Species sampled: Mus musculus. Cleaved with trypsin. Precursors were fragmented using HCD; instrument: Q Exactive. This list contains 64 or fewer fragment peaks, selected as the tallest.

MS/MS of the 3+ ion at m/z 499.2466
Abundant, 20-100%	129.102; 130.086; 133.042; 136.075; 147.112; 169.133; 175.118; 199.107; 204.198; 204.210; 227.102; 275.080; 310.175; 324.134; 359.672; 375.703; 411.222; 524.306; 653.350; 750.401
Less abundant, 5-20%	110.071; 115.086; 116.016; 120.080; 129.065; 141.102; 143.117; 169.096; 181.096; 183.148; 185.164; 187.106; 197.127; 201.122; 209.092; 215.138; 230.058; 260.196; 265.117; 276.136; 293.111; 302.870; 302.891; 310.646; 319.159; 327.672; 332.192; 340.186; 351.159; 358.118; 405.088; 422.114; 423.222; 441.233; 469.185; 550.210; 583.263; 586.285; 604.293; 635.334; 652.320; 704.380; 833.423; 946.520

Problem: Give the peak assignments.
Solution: 147.11 [y1 +K], 310.18 [y2 +Y], 411.22 [y3 +T], 524.31 [y4 +L], 653.35 [y5 +E], 750.40 [y6 +P], 375.70 [y6++], 946.52 [y8 +PV], 275.08 [b2 +C(+57.02)N], 422.11 [b3 +M(+15.99)], 550.21 [b4 +K], 324.13 [b5++ +P], 129.10 [y1-H2O], 130.09 [y1-NH3], 635.33 [y5-H2O], 358.12 [b3-CH4SO], 405.09 [b3-NH3], 583.26 [b5-CH4SO], 133.04 [a1], 340.19 [internal PEL], 423.22 [internal PVPE], 441.23 [internal PELT], 604.29 [internal PELTY], 136.08 [immonium Y]

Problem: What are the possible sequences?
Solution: C(+57.02)NM(+15.99)KPVPELTYK, probability 99%

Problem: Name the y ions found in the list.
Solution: y1, y2, y3, y4, y5, y6 and y8.